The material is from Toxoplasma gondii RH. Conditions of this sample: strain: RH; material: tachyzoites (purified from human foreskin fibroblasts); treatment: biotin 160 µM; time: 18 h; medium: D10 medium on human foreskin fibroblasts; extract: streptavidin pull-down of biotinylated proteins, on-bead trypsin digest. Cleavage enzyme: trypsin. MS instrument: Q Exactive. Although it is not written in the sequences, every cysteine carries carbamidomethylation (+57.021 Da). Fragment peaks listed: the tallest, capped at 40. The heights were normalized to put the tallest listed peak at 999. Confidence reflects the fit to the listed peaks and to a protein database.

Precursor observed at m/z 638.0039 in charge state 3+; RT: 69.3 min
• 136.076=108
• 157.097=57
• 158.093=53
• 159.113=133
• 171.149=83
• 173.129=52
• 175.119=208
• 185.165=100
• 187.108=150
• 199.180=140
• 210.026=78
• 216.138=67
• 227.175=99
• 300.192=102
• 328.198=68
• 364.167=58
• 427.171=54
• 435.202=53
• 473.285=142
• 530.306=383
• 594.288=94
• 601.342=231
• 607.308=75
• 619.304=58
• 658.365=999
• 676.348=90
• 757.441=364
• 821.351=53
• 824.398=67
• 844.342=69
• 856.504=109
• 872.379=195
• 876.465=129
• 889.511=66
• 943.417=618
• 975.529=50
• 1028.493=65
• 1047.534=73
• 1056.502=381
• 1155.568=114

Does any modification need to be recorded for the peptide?
No, none.

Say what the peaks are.
136.08 (immonium Y) | 157.10 (internal-VG) | 158.09 (y1-NH3) | 175.12 (y1) | 185.17 (a2) | 300.19 (a3) | 328.20 (y3-NH3) | 473.29 (y5) | 530.31 (y6) | 594.29 (b5) | 601.34 (y7) | 658.37 (y8) | 757.44 (y9) | 856.50 (y10) | 872.38 (b7) | 943.42 (b8) | 1056.50 (b9) | 1155.57 (b10)

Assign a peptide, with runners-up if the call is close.
VIDHEYDAIVVGAGGAGLR (confidence 99%)

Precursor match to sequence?
The mass error is +2.5 ppm, as the calculated m/z is 638.0023.

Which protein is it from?
Succinate dehydrogenase [ubiquinone] flavoprotein subunit, mitochondrial (BN1205_030210, B9PZU5), residues 69 to 87.

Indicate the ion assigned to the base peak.
At m/z 658.365: y8, corresponding to the last 8 residues (GAGGAGLR), charge 1+.